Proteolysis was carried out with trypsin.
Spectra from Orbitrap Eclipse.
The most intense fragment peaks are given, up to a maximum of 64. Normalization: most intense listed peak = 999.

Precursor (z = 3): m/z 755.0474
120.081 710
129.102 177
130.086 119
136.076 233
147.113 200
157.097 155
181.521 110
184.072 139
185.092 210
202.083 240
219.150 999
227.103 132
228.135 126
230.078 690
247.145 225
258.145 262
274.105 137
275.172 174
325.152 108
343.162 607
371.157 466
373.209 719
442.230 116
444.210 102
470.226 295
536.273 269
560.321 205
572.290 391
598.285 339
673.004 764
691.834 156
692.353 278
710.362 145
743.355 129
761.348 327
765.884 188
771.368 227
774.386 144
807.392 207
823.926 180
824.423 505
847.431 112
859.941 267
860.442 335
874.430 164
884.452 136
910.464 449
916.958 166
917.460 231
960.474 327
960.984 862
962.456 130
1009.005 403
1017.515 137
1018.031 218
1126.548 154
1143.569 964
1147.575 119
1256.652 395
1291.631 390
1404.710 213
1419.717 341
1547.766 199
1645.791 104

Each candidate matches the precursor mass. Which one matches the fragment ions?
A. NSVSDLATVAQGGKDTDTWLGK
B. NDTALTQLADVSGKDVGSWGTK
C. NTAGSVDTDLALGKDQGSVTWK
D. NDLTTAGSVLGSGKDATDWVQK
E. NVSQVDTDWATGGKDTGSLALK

Answer: D
Matched b and y ions by option: 4 for A, 4 for B, 3 for C, 15 for D and 1 for E.

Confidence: 99%
Assigned peaks:
ion	m/z
y1-H2O	129.102
y1-NH3	130.086
y1	147.113
a2	202.083
b2	230.078
y2-NH3	258.145
y2	275.172
b3-H2O	325.152
b3	343.162
b4	444.210
y4	560.321
b6-H2O	598.285
y16++	824.423
y7	847.431
y17++	859.941
y17++ 13C	860.442
y18++	910.464
y19++	960.984
y8	962.456
y10	1147.575
y12	1291.631
y13	1404.710